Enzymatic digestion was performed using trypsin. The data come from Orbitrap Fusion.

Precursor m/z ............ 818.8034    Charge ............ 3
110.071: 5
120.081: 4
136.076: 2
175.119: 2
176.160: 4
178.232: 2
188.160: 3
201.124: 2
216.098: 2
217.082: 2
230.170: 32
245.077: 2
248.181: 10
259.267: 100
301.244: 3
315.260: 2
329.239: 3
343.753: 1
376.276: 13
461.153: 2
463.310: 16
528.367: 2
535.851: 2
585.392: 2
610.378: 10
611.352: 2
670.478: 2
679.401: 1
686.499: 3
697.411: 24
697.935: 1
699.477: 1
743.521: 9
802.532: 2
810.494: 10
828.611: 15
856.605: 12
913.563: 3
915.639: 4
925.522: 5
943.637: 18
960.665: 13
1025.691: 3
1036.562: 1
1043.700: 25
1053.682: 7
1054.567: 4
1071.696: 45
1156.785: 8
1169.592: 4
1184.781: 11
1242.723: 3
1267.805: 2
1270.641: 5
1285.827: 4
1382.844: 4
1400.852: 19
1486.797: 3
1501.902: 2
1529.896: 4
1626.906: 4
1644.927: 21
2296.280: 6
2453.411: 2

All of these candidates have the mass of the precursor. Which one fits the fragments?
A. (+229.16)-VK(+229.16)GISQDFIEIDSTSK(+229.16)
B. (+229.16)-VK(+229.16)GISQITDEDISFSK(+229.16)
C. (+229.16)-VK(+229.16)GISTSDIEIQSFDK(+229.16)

Final answer: B, (+229.16)-VK(+229.16)GISQITDEDISFSK(+229.16). b and y ions that find a matching peak: 9 for A, 21 for B and 7 for C.

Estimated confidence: 99%
Peaks accounted for: 120.081: immonium F | 201.124: int IS | 216.098: int SQ | 217.082: int TD | 230.170: cleaved tag | 245.077: int DE | 301.244: a1 | 329.239: b1 | 343.753: b2 2+ | 376.276: y1 | 461.153: int TDED | 463.310: y2 | 610.378: y3 | 679.401: y4-H2O | 686.499: b2 | 697.411: y4 | 743.521: b3 | 810.494: y5 | 828.611: a4 | 856.605: b4 | 915.639: a5 | 925.522: y6 | 943.637: b5 | 1036.562: y7-H2O | 1043.700: a6 | 1053.682: b6-H2O | 1054.567: y7 | 1071.696: b6 | 1156.785: a7 | 1169.592: y8 | 1184.781: b7 | 1270.641: y9 | 1285.827: b8 | 1382.844: b9-H2O | 1400.852: b9 | 1501.902: a10 | 1529.896: b10 | 1626.906: b11-H2O | 1644.927: b11